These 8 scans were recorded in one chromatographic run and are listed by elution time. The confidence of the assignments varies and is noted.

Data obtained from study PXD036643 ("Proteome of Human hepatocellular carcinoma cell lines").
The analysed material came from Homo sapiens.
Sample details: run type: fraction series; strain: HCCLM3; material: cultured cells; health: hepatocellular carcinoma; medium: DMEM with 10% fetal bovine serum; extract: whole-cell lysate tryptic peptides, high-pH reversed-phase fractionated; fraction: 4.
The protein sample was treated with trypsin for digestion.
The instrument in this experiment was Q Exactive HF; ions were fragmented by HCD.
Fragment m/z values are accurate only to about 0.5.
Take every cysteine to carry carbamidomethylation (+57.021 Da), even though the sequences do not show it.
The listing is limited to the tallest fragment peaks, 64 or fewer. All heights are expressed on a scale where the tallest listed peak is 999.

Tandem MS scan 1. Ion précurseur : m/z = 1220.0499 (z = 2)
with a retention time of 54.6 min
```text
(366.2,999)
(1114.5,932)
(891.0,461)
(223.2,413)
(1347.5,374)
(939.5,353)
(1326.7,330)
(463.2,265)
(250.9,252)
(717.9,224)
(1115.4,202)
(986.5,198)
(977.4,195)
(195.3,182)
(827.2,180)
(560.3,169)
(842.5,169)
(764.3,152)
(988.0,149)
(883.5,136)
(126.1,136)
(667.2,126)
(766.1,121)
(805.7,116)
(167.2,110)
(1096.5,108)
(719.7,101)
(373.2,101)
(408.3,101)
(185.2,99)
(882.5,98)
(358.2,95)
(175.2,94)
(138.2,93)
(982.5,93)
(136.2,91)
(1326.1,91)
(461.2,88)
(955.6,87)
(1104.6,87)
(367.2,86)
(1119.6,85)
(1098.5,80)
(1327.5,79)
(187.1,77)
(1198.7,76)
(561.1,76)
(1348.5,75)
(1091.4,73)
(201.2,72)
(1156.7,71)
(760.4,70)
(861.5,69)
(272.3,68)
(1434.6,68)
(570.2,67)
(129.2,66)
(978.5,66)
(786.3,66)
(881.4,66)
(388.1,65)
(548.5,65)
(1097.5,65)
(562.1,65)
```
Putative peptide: SYDVPPPPMEPDHPFYSNISK with a sodium ion in place of a proton (+21.982 Da); the site is not settled - strong
What each peak is:
b3: 366.2
y15 2+: 891.0
a2: 223.2
b12: 1347.5
y16 2+: 939.5
y11: 1326.7
b2: 250.9
y14 2+: 842.5
y17 2+: 988.0
Y immonium: 136.2
y4: 461.2
y8: 955.6
b3 isotope: 367.2
y11 isotope: 1327.5
b12 isotope: 1348.5
y1-H2O: 129.2
y5: 548.5

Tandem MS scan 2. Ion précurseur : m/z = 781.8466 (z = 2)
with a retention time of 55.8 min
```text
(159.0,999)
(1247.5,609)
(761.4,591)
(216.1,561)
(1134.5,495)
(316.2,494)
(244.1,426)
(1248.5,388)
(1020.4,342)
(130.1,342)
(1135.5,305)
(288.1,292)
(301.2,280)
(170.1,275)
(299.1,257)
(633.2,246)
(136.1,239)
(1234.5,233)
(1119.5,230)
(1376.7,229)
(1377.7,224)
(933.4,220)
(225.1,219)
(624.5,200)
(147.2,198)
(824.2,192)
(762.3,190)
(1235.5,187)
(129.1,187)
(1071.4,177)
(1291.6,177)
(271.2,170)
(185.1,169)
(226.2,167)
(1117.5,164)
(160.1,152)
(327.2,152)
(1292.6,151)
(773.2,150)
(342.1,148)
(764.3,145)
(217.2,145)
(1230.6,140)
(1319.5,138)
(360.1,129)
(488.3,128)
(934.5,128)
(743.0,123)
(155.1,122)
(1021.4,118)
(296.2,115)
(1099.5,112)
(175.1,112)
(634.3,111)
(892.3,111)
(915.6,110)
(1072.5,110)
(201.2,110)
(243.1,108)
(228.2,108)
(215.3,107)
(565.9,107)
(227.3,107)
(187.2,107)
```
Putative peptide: WELNSGDGAFYGPK with a sodium ion in place of a proton (+21.982 Da); the site is not settled - strong
What each peak is:
y12: 1247.5
y11: 1134.5
b2: 316.2
y2: 244.1
y12 isotope: 1248.5
y10: 1020.4
y1-NH3: 130.1
y11 isotope: 1135.5
a2: 288.1
y3: 301.2
Y immonium: 136.1
a11: 1234.5
y13: 1376.7
y13 isotope: 1377.7
y9: 933.4
y12 2+: 624.5
y1: 147.2
b7: 824.2
y1-H2O: 129.1
a10: 1071.4
a12: 1291.6
y11-NH3: 1117.5
b12: 1319.5
y9 isotope: 934.5
y10 isotope: 1021.4
b10: 1099.5

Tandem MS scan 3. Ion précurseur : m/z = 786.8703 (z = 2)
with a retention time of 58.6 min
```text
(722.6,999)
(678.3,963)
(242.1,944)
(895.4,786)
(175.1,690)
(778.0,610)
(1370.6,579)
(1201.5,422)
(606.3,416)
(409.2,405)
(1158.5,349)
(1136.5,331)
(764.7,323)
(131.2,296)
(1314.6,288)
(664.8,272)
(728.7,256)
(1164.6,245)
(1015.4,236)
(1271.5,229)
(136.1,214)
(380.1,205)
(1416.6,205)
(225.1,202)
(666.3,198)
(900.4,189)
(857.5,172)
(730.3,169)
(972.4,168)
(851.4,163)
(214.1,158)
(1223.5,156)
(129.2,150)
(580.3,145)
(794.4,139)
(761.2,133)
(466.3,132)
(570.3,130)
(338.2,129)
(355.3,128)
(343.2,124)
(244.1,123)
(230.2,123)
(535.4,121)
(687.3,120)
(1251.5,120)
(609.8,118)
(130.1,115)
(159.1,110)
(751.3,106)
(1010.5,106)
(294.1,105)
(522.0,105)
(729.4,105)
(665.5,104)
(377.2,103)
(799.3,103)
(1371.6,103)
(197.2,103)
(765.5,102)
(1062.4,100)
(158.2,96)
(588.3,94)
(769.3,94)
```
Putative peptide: LQIWDTAGQESFR and a sodium ion in place of a proton (+21.982 Da), position not fixed by the fragments - strong
What each peak is:
b5: 678.3
b2: 242.1
y8: 895.4
y1: 175.1
prec-H2O 2+: 778.0
y10-NH3: 1201.5
y3: 409.2
y11-NH3: 1314.6
b10: 1164.6
y9-NH3: 1015.4
b2-NH3: 225.1
y5: 666.3
y12 2+: 730.3
a2: 214.1
a11: 1223.5
y7: 794.4
b3-NH3: 338.2
b3: 355.3
b11: 1251.5
y10 2+: 609.8
W immonium: 159.1
y1-NH3: 158.2

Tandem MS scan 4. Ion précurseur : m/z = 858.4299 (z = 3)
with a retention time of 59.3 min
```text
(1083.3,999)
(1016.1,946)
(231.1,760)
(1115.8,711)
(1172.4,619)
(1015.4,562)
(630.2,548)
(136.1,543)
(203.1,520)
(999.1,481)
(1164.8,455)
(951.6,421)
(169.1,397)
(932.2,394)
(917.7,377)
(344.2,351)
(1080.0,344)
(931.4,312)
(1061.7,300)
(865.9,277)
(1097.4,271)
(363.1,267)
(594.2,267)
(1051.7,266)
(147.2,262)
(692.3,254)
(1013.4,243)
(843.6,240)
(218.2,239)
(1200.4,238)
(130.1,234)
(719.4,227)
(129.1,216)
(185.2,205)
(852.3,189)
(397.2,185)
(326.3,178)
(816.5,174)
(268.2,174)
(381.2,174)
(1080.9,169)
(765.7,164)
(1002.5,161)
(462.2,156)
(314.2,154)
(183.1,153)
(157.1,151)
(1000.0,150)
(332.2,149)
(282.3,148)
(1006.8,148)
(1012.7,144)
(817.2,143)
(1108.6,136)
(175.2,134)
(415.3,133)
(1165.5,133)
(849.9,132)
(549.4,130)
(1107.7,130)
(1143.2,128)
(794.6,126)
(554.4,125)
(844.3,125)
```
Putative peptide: TELAEPIAIRPTSETVMYPAYAK with a sodium ion in place of a proton (+21.982 Da); the site is not settled - strong
What each peak is:
b2: 231.1
y20 2+: 1115.8
y10 or y21 2+: 1172.4
y11 2+: 630.2
Y immonium: 136.1
a2: 203.1
b3: 344.2
y19 2+: 1080.0
b17 2+: 931.4
b19 2+: 1061.7
b16 2+: 865.9
b20 2+: 1097.4
y1: 147.2
b18 2+: 1013.4
y7: 843.6
y2: 218.2
y1-NH3: 130.1
y1-H2O: 129.1
b4-H2O: 397.2
b3-H2O: 326.3
b15 2+: 816.5
y3: 381.2
b4: 415.3
y5: 549.4

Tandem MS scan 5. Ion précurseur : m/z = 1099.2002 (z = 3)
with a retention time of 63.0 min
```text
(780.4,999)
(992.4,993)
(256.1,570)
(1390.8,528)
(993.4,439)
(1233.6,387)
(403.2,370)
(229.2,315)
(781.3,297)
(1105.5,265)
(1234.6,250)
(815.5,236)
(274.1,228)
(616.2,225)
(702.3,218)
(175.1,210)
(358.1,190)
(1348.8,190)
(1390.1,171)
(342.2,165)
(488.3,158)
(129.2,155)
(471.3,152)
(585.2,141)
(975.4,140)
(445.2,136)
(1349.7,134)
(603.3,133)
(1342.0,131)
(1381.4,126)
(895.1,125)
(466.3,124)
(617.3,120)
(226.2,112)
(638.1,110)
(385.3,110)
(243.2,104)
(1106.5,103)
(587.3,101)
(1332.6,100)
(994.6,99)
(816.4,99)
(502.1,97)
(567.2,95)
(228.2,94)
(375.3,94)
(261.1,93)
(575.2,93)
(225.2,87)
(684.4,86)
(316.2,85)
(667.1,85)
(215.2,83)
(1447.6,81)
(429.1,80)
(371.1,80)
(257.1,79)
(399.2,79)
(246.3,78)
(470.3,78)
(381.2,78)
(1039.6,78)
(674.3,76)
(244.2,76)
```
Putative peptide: SSVELPPYSGTVLCGTQAVDKLPDGQEYQR picked at isotope +1 - strong
What each peak is:
y6: 780.4
y8: 992.4
b3-H2O: 256.1
y8 isotope: 993.4
y10: 1233.6
b4: 403.2
y6 isotope: 781.3
y9: 1105.5
y10 isotope: 1234.6
b3: 274.1
y1: 175.1
y11: 1348.8
y25 2+: 1390.1
a5: 488.3
y8-NH3: 975.4
y11 isotope: 1349.7
y24 2+ or b26-H2O 2+: 1342.0
y25-H2O 2+: 1381.4
y24 3+: 895.1
y3: 466.3
y9 isotope: 1106.5
y24-H2O 2+: 1332.6
y12: 1447.6
a3: 246.3
y18 2+: 1039.6

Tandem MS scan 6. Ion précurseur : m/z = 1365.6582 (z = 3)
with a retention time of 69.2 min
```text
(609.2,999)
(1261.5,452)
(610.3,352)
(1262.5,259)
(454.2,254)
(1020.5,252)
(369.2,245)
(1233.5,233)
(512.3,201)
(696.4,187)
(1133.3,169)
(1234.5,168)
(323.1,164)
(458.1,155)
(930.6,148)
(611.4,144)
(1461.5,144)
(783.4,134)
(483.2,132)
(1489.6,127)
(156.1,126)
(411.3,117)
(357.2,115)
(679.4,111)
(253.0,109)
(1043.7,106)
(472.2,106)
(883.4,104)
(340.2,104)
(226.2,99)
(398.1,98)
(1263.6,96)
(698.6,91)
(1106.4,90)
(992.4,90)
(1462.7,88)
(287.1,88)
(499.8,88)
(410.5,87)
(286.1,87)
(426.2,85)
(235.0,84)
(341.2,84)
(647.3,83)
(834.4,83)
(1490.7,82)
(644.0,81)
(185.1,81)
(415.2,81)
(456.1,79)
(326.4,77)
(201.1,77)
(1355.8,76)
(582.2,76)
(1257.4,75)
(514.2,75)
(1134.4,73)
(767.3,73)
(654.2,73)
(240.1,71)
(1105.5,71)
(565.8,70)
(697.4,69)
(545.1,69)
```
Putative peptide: GAVIRQNSDPTSEGPGPS[Phospho]PNPPAWVRPDNEAPPKVPQR - very weak; GAVIRQNS[Phospho]DPTSEGPGPSPNPPAWVRPDNEAPPKVPQR - very weak
What each peak is, assuming the first:
y5-H2O: 609.2
y5-H2O isotope: 610.3
y20 2+: 1133.3
b4-H2O: 323.1
y16 2+: 930.6
y7 2+: 411.3
y2-NH3: 286.1
y3 2+: 201.1
b13: 1355.8
y35-H3PO4 3+: 1257.4
b23-H3PO4 2+: 1105.5

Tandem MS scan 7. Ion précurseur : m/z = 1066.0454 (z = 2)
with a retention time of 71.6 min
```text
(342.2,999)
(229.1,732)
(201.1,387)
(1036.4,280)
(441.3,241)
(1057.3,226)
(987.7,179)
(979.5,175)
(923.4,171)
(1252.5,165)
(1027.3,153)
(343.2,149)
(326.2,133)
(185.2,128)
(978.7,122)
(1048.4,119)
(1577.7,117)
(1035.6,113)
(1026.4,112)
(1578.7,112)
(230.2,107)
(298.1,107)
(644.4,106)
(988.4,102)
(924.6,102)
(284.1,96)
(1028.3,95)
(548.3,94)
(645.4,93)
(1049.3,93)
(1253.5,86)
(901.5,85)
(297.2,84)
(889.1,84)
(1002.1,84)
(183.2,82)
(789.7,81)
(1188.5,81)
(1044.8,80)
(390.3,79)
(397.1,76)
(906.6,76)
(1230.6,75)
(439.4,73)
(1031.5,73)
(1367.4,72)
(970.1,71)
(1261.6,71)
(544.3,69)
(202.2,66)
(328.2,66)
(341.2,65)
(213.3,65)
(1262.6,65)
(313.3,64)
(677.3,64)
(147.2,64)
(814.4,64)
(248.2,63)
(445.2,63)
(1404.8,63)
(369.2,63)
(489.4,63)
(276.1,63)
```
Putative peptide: DILVLPLDLTDTGSHEAATK with a sodium ion in place of a proton (+21.982 Da); the site is not settled - strong
What each peak is:
b3: 342.2
b2: 229.1
a2: 201.1
b4: 441.3
prec-H2O 2+: 1057.3
y12: 1252.5
y15: 1577.7
y15 isotope: 1578.7
y12 isotope: 1253.5
y9: 901.5
y15 2+: 789.7
y4: 390.3
b11: 1230.6
y1: 147.2
y2: 248.2

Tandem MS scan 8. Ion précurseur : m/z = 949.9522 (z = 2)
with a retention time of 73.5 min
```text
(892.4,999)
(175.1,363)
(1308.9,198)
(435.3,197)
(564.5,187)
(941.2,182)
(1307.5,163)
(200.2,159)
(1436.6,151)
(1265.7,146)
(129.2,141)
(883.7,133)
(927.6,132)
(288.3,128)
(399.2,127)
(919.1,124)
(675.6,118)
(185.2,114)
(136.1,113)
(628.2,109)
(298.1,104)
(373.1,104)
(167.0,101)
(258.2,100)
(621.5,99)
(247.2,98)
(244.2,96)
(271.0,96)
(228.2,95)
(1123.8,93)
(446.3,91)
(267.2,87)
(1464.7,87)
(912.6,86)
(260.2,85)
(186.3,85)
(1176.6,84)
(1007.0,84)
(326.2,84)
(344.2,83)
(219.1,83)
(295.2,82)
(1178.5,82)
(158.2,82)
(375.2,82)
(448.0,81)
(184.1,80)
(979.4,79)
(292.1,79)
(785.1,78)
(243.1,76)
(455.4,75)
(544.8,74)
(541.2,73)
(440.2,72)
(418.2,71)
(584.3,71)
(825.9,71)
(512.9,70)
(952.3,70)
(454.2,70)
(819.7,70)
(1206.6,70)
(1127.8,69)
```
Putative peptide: unknown